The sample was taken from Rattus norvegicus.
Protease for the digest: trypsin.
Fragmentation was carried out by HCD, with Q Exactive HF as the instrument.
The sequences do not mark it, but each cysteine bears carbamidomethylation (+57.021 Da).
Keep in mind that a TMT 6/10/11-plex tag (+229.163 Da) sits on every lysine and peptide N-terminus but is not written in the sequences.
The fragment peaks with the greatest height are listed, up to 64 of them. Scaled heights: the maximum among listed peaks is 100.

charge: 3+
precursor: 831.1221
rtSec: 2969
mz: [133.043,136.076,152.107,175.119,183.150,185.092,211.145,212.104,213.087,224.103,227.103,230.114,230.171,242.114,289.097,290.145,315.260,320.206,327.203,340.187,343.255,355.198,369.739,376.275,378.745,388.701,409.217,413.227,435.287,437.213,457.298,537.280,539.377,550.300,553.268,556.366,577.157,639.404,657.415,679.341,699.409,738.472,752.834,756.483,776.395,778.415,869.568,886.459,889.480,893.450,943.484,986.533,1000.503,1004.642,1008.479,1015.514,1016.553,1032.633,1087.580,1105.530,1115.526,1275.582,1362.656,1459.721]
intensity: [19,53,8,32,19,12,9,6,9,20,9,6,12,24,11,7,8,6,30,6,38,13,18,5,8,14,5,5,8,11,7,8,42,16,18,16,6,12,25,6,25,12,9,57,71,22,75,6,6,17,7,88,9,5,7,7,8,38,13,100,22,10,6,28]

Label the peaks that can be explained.
136.08 → immonium Y
175.12 → y1
183.15 → internal IP-CO
185.09 → internal PS
211.15 → internal IP
213.09 → internal PD
224.10 → internal PSG-H2O
230.17 → tag ion
242.11 → internal PSG
355.20 → internal PSGI
409.22 → y3
457.30 → b2
537.28 → y4
553.27 → y9++
556.37 → b3
639.40 → b4-H2O
657.42 → b4
738.47 → b5-H2O
756.48 → b5
778.42 → y6
869.57 → b6
893.45 → y7
1004.64 → a7
1008.48 → y8
1032.63 → b7
1105.53 → y9
1362.66 → y12
1459.72 → y13

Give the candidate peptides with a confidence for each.
1. NLVTVLYPSGIPDDQLQAYR, fairly high, 95%

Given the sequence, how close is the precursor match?
Calculated m/z: 831.1180; error: +4.9 ppm.

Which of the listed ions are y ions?
y1, y3, y4, y6, y7, y8, y9, y12 and y13.

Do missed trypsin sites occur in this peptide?
Missed cleavages: none.

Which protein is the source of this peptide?
Ufm1-specific protease 2 (Ufsp2, Q5XIB4), residues 200 to 219.